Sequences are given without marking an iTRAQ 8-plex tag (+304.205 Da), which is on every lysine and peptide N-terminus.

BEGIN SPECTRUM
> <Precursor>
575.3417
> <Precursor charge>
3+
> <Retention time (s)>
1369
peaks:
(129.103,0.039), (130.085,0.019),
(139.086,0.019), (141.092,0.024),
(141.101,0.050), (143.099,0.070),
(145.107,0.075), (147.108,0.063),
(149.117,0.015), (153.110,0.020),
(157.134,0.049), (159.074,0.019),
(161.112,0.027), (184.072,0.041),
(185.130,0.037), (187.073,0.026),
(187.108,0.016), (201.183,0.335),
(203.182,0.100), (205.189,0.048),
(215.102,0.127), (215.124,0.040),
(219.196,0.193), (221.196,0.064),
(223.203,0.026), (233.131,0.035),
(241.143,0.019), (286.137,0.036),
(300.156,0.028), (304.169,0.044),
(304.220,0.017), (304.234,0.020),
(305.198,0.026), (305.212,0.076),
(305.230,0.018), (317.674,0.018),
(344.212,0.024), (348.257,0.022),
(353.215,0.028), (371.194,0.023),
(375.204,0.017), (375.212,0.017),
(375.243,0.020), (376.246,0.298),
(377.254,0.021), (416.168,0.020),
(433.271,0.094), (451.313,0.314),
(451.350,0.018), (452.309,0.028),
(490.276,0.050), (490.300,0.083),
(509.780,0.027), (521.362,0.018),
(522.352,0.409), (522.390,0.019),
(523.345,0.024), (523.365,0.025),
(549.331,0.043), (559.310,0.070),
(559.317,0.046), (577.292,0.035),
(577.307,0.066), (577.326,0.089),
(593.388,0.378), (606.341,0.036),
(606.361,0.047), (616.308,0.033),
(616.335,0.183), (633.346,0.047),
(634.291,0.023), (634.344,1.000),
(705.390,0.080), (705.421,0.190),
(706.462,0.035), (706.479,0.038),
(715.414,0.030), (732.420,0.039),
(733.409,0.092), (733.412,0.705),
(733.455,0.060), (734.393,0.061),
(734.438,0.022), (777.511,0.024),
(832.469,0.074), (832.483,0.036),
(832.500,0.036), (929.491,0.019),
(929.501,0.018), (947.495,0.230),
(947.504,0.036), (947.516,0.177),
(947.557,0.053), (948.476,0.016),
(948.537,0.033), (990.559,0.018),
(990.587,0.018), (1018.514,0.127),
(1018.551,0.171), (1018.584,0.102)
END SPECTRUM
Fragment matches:
* 634.344 = b5+
* 733.412 = b6+
* 522.352 = y2+
* 593.388 = y3+
* 451.313 = y1+
* 376.246 = b1+
* 705.421 = a6+
* 616.335 = b5-H2O+
* 1018.551 = b9+
* 215.102 = internal VD
* 433.271 = b2+
* 577.326 = b4+
* 490.300 = b3+
* 305.212 = tag ion
* 157.134 = internal AL-CO
* 559.317 = b4-H2O+
* 549.331 = a4+
* 706.479 = y4+
* 185.130 = internal AL
* 286.137 = internal VDA
* 832.483 = b7+
* 606.341 = a5+
* 947.504 = b8+
* 715.414 = b6-H2O+
* 300.156 = internal DAL
* 452.309 = y1+ 13C
* 187.073 = internal DA
* 777.511 = y5+
* 371.194 = internal GVVD
* 348.257 = a1+
* 377.254 = b1+ 13C
* 159.074 = internal DA-CO
* 990.559 = a9+
* 929.501 = b8-H2O+
* 187.108 = internal VD-CO
Shortlist:
- AGGSGVVDALAAK, probability 99%
Mods: only the fixed ones | Theoretical neutral mass: 1723.0090 Da | Error: -3.3 ppm | Bonds covered: 12 of 12 | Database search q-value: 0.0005 | Precursor neutral mass: 1723.003 Da

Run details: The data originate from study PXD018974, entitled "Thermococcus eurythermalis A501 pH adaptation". The biological source of the sample is Thermococcus eurythermalis. Sample conditions: strain: A501; material: cells; medium: Thermococcales rich medium; time: mid-exponential phase; mixed conditions: pH 4, pH 7 (control), pH 9; genome: CP008887-CP008888. Digestion enzyme: trypsin. Acquisition instrument: TripleTOF 5600.